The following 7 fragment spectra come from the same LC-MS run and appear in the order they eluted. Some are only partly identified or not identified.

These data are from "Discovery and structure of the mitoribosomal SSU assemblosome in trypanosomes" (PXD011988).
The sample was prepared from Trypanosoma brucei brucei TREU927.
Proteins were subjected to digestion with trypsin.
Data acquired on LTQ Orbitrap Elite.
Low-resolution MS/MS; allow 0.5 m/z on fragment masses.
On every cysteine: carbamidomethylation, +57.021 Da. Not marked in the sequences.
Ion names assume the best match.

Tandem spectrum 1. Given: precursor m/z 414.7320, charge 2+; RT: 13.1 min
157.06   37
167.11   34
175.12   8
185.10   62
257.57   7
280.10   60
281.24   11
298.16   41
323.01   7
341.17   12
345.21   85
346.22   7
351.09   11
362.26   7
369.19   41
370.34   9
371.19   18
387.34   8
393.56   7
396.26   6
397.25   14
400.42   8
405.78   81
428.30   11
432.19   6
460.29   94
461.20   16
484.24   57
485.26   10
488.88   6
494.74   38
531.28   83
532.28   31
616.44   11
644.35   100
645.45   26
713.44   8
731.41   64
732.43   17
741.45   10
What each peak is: {"y1": 175.12, "y3": 345.21, "y4": 460.29, "y5": 531.28, "y6": 644.35, "y7": 731.41, "b2": 185.10, "b3": 298.16, "b4": 369.19, "b5": 484.24, "y7-H2O": 713.44, "b2-H2O": 167.11, "b3-H2O": 280.10, "a2": 157.06, "a4": 341.17, "p-H2O++": 405.78, "b4 M+1": 370.34, "y4 M+1": 461.20, "b5 M+1": 485.26, "y5 M+1": 532.28, "y6 M+1": 645.45, "y7 M+1": 732.43}
Peptide: PSLAN(deam)GLR
How sure: 99%
PTMs: deamidation on N5
Theoretical neutral mass: 827.4501 Da
Matched intensity: 84%
Protein: Large ribosomal subunit protein bL21m (Tb07.5F10.440, Q57UP4)
Residues whose order the peaks leave open: G6-L7

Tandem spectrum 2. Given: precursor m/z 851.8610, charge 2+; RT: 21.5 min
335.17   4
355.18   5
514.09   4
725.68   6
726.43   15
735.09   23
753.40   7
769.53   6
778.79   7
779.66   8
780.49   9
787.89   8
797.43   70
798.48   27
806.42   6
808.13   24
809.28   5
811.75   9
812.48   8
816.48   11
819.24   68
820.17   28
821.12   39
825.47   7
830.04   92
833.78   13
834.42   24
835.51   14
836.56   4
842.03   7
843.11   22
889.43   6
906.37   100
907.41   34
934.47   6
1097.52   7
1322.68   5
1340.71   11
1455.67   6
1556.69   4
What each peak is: {"y7": 797.43, "y8": 934.47, "y9": 1097.52, "y11": 1340.71, "y12++": 735.09, "y13++": 816.48, "b6": 769.53, "b7": 906.37, "b12": 1455.67, "b13": 1556.69, "y7-NH3": 780.49, "y11-H2O": 1322.68, "b7-NH3": 889.43, "p-H2O++": 843.11, "y7 M+1": 798.48, "b7 M+1": 907.41}
Peptide: AYQENYDPTTYSTK plus a sodium ion in place of a proton (+21.982 Da), site not determined
How sure: 90%
Protein: Mitochondrial ribosomal protein S18 (Tb10.6k15.3900, Q38AS2)

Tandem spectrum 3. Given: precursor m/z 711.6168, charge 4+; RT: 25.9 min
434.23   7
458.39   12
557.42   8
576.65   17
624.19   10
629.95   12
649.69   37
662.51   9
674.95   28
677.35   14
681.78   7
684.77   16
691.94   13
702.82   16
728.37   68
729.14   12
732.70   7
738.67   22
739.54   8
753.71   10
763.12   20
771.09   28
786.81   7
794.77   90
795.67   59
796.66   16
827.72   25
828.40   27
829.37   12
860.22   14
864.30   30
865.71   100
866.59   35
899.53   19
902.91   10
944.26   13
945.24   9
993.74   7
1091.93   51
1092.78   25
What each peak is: {"y4": 458.39, "y5": 557.42, "y12++": 681.78, "y13++": 738.67, "y15++": 864.30, "y15+++": 576.65, "y16++": 944.26, "y16+++": 629.95, "y17++": 993.74, "y19++": 1091.93, "y19+++": 728.37, "y20+++": 771.09, "y21+++": 794.77, "y22+++": 827.72, "y23+++": 865.71, "y24+++": 899.53, "a4": 434.23}
Peptide: FTNVAKPVVCHNLDRETSGCVVLAR via the M+1 peak
How sure: 65%
Other candidates: FTNVAKPVVCHN(deam)LDRETSGCVVLAR, probability 20%; FTN(deam)VAKPVVCHNLDRETSGCVVLAR, probability 15%
Deamidation and a 13C precursor both add about 1 Da.
Protein: Pseudouridylate synthase RPUSD4, mitochondrial (Tb09.160.2000, Q38FJ3)

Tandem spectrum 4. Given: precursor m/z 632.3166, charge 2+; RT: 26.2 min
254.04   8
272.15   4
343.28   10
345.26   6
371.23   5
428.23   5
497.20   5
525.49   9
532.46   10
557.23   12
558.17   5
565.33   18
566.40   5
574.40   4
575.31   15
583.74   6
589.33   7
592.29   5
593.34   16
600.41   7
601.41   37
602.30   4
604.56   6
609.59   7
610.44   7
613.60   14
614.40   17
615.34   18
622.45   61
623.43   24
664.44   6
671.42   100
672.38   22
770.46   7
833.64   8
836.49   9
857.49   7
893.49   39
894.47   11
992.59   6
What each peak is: {"y3": 345.26, "y6": 574.40, "y7": 671.42, "y8": 770.46, "y9": 857.49, "b6": 593.34, "y6-NH3": 557.23, "b6-H2O": 575.31, "a6": 565.33, "y6-NH3 M+1": 558.17}
Peptide: FN(deam)GSSVPASAIGR
How sure: 80%

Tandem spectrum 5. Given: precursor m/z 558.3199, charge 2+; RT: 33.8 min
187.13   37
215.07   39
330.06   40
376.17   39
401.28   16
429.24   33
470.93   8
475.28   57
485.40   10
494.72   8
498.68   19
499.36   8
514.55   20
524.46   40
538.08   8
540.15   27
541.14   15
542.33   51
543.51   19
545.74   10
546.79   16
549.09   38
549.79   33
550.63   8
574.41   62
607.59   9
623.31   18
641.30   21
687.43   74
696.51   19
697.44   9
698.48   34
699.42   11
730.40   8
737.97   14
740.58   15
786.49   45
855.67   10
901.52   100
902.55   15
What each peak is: {"y4": 376.17, "y5": 475.28, "y6": 574.41, "y7": 687.43, "y8": 786.49, "y9": 901.52, "b2": 215.07, "b3": 330.06, "b4": 429.24, "b5": 542.33, "b6": 641.30, "b7": 740.58, "b6-H2O": 623.31, "a2": 187.13, "a4": 401.28, "p-H2O++": 549.09, "b5 M+1": 543.51, "y9 M+1": 902.55}
Peptide: TLDVLVVN(deam)GGK
How sure: 98%
PTMs: deamidation on N8
Theoretical neutral mass: 1114.6234 Da
Matched intensity: 68%
Protein: p22 protein (Tb06.4M18.910, Q584R4)
Residues whose order the peaks leave open: T1-L2, N8-K11

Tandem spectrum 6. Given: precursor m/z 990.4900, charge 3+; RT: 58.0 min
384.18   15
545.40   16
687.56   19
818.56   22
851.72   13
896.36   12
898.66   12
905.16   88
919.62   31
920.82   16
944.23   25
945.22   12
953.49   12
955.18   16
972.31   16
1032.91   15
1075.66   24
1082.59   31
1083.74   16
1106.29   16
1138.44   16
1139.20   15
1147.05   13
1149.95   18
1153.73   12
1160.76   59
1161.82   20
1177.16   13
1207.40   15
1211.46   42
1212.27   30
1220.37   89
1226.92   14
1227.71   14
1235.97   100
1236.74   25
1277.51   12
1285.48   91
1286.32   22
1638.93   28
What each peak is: {"y5": 545.40, "y7": 687.56, "y8": 818.56, "y9": 919.62, "y10": 1082.59, "y11": 1153.73, "y17++": 905.16, "y19++": 1032.91, "y20++": 1106.29, "y21++": 1149.95, "y22++": 1207.40, "y23++": 1235.97, "y24++": 1285.48, "b11": 1160.76, "b16++": 851.72, "b18++": 944.23, "b22++": 1177.16, "y23-H2O++": 1226.92, "y9 M+1": 920.82, "y10 M+1": 1083.74, "b11 M+1": 1161.82}
Peptide: VSNVVGDSFRVPSNNENAYTMAASAVLR via the M+1 peak
How sure: 35%
Other candidates: VSNVVGDSFRVPSN(deam)NENAYTMAASAVLR, probability 25%; VSNVVGDSFRVPSNN(deam)ENAYTMAASAVLR, probability 20%; VSNVVGDSFRVPSNNEN(deam)AYTMAASAVLR, probability 20%
Deamidation and a 13C precursor both add about 1 Da.
Protein: Hydroxymethylglutaryl-CoA synthase (Tb08.11J15.640, Q57YL2)

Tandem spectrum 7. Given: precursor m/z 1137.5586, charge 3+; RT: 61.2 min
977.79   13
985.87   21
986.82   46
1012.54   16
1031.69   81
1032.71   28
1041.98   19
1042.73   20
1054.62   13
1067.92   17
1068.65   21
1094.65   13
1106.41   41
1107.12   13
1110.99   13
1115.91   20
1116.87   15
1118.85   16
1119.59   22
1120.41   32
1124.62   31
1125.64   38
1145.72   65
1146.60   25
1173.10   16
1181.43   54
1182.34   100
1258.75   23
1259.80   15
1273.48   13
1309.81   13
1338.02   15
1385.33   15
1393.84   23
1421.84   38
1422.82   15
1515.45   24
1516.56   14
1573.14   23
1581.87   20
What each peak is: {"y9": 1031.69, "y10": 1145.72, "y11": 1258.75, "y12": 1421.84, "y18++": 1041.98, "y19++": 1106.41, "y27++": 1515.45, "y28++": 1573.14, "b9-NH3": 1012.54, "y24++ or b25-H2O++": 1393.84, "y9 M+1": 1032.71, "y10 M+1": 1146.60, "y11 M+1": 1259.80, "y12 M+1": 1422.82}
Peptide: QHDSGVNQYGLKPTNAYDYINPTNLINFGR via the M+1 peak
How sure: 85%
PTMs: none
Theoretical neutral mass: 3408.6487 Da
Matched intensity: 41%
Protein: Uncharacterized protein (Tb10.70.6600, Q38C96)
Residues whose order the peaks leave open: Q1-H2, S4-L11, P13-D18, P22-R30